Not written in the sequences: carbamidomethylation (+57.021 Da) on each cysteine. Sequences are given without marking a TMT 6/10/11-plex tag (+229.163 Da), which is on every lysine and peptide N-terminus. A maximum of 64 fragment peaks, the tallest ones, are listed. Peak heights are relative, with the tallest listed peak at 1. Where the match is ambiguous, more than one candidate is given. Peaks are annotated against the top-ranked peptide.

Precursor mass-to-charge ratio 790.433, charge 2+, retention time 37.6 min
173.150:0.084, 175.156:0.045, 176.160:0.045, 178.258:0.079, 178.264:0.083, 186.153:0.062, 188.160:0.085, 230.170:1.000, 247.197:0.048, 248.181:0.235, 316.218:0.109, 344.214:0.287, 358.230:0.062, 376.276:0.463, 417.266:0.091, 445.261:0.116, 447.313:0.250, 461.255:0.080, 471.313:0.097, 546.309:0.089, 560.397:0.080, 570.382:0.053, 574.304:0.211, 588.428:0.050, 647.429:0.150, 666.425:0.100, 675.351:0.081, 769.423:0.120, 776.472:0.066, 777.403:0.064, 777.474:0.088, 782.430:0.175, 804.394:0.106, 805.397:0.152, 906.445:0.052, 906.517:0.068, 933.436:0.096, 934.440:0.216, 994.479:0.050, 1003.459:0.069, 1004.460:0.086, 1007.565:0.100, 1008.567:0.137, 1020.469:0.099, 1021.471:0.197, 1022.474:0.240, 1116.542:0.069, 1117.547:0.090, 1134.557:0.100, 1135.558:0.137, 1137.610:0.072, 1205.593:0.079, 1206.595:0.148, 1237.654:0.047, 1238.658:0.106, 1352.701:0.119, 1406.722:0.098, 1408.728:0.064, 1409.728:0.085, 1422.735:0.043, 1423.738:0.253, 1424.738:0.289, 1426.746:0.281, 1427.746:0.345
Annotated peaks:
y1 +K: 376.276
y2 +A: 447.313
y3 +L: 560.397
y4 +S: 647.429
y5 +E: 776.472
b1 +N: 344.214
b2 +T: 445.261
b3 +E: 574.304
b4 +T: 675.351
b5 +E: 804.394
b6 +E: 933.436
b7 +S: 1020.469
a1: 316.218
a2: 417.266
a3: 546.309
cleaved tag: 230.170
Best hit: NTETEESLAK
ID confidence: high, 99%
Formula: C61[13C]8H116N14[15N]2O25; Calculated monoisotopic mass: 1578.8507 Da; Matched intensity: 38%; Bond coverage: 9 of 9; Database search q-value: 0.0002

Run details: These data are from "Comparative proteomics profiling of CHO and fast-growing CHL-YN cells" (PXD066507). Origin (species): Cricetulus griseus. Conditions of this sample: tmt channels: CHO-K1-IgG cells, CHL-YN-IgG cells, lung tissue (triplicates); fraction: 12. Protease for the digest: trypsin. Instrument: Orbitrap Fusion Lumos (fragmentation by HCD).